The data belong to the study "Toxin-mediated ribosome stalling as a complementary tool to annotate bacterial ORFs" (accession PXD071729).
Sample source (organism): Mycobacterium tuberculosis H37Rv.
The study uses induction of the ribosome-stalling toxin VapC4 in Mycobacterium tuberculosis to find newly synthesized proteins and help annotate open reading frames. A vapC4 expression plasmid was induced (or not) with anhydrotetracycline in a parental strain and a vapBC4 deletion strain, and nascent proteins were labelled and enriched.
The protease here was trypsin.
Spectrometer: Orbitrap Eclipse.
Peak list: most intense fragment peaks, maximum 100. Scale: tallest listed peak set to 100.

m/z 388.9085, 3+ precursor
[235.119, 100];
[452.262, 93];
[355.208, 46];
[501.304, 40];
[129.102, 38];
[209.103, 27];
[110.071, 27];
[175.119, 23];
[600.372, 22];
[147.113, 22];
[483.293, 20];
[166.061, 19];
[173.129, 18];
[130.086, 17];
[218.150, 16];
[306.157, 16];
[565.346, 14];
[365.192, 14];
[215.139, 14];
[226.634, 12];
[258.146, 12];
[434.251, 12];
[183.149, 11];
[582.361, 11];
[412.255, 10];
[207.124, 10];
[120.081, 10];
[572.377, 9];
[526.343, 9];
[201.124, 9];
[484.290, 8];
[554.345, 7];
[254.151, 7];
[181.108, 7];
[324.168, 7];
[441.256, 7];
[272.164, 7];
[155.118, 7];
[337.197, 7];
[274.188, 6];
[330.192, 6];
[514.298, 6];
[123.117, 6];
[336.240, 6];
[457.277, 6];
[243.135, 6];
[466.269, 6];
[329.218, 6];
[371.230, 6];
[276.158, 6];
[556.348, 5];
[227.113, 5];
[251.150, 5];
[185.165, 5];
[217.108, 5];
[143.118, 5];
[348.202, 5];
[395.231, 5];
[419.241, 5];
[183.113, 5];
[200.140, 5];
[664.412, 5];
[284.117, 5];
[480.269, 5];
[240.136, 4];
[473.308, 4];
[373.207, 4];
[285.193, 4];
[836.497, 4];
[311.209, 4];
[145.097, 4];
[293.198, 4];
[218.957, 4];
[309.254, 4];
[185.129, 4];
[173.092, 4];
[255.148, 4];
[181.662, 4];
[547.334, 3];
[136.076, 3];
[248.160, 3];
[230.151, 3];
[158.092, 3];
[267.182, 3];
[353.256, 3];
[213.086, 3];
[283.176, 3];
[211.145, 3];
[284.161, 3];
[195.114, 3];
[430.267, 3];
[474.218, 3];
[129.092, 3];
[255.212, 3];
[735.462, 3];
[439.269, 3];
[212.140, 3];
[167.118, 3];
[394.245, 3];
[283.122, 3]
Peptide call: KTVTAVLPHAK
Posterior probability: 99%
Runners-up: -
Modified residues: none
Monoisotopic mass: 1163.7026 Da
Precursor mass error: +0.9 ppm
Explained intensity: 50%
Bond coverage: 9 of 10
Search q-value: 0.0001
Measured neutral mass: 1163.704 Da
Order not shown by the fragments: K1-T2
Peak annotations: 110.071 [immonium H] | 129.102 [y1-H2O] | 130.086 [y1-NH3] | 147.113 [y1] | 200.140 [y2-H2O] | 201.124 [y2-NH3] | 207.124 [b4-NH3 2+] | 212.140 [b2-H2O] | 218.150 [y2] | 226.634 [y4 2+] | 230.151 [b2] | 283.176 [y5 2+] | 306.157 [internal PHA] | 311.209 [b3-H2O] | 329.218 [b3] | 337.197 [y3-H2O] | 348.202 [internal LPH] | 355.208 [y3] | 371.230 [internal VTAV] | 373.207 [internal TVTA] | 412.255 [b4-H2O] | 419.241 [internal LPHA] | 430.267 [b4] | 434.251 [y4-H2O] | 452.262 [y4] | 473.308 [a5] | 483.293 [b5-H2O] | 501.304 [b5] | 565.346 [y5] | 572.377 [a6] | 582.361 [b6-H2O] | 600.372 [b6] | 664.412 [y6] | 735.462 [y7] | 836.497 [y8]